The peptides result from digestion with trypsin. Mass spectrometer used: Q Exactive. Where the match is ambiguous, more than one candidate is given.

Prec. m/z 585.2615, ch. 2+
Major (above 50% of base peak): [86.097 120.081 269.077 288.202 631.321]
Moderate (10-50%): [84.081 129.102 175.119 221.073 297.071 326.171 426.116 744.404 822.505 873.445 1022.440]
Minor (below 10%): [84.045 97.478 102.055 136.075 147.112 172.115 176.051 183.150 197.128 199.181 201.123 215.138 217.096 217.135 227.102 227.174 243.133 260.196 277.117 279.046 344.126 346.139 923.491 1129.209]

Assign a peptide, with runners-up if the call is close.
FC[+45.9877]ELPMDLR
Estimated probability: 0.99

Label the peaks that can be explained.
Imm-E-H2O = 84.05, Imm-L/I = 86.10, Imm-E = 102.06, Imm-F = 120.08, y1 = 175.12, internal EL-CO = 215.14, internal EL = 243.13, a2 = 269.08, internal C[+45.9877]E = 279.05, y2 = 288.20, b2 = 297.07, internal PMD = 344.13, b3 = 426.12, y5 = 631.32, y6 = 744.40, y7 = 873.45, y8 = 1022.44